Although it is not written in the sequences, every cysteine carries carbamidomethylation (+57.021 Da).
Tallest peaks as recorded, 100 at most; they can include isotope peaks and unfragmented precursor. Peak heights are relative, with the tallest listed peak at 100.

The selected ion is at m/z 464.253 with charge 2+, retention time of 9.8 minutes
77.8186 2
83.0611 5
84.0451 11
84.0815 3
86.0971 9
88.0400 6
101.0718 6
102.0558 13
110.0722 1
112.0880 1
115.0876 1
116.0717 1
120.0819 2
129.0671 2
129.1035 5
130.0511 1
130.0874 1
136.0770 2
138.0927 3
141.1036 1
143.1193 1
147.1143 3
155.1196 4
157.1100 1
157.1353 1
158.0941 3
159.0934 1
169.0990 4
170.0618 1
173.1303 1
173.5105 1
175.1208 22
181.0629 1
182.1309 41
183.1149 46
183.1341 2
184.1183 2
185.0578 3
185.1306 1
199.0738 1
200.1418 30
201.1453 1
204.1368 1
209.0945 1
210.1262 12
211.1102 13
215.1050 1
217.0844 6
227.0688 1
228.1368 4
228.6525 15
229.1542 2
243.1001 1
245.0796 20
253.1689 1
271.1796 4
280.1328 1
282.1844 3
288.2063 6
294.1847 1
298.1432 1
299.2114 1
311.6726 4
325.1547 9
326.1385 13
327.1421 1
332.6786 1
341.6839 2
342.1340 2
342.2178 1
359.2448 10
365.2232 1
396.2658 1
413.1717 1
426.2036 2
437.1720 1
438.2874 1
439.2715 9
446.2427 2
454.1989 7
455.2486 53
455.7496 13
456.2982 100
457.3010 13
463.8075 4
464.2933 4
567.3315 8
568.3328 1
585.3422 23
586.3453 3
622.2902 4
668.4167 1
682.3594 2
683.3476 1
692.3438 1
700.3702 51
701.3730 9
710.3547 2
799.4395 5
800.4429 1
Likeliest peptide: QVDEPALR 0.99
Modifications: none
Elemental formula: C39H66N12O14
Theoretical neutral mass: 926.4821 Da
Share of listed intensity explained: 76%
Backbone bonds with an ion: 7 of 7
Taxon: Saccharomyces cerevisiae
Cleavage: one end was not made by the enzyme
Order taken from the database: none
Peak identities: 456.30 is y4 | 455.25 is p-H2O(2+) | 700.37 is y6 | 200.14 is a2 | 585.34 is y5 | 175.12 is y1 | 245.08 is int DE | 228.65 is y4(2+) | 455.75 is p-H2O(2+) iso1 | 326.14 is b3-NH3 | 102.06 is imm. E | 211.11 is b2-NH3 | 457.30 is y4 iso1 | 210.13 is b2-H2O | 84.05 is imm. E-H2O | 359.24 is y3 | 86.10 is imm. L/I | 325.15 is b3-H2O | 701.37 is y6 iso1 | 439.27 is y4-NH3 | 567.33 is y5-H2O | 454.20 is b4-H2O | 101.07 is a1 | 217.08 is int DE-CO | 88.04 is imm. D | 288.21 is y2 | 799.44 is y7 | 271.18 is y2-NH3 | 228.14 is b2 | 169.10 is int PA | 622.29 is b6-H2O | 586.35 is y5 iso1 | 158.09 is y1-NH3 | 282.18 is int PAL | 682.36 is y6-H2O | 229.15 is y4(2+) iso1 | 341.68 is y6-H2O(2+) | 342.13 is int DEP | 141.10 is int PA-CO | 227.07 is int DE-H2O | 568.33 is y5-H2O iso1 | 201.15 is a2 iso1 | 413.17 is int DEPA | 683.35 is y6-NH3 | 438.29 is y4-H2O | 298.14 is int EPA | 342.22 is y3-NH3 | 112.09 is imm. R-NH3 | 327.14 is b3-NH3 iso1 | 157.14 is int AL-CO | 280.13 is int EPA-H2O | 185.13 is int AL | 215.11 is int VD | 800.44 is y7 iso1 | 157.11 is y1-H2O

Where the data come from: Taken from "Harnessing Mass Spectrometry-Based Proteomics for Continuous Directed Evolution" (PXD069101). The biological material was derived from Saccharomyces cerevisiae. Sample details: method: nano C18 LC, Orbitrap Fusion DDA, label-free. Protease for the digest: trypsin. Note that fragmentation was by HCD.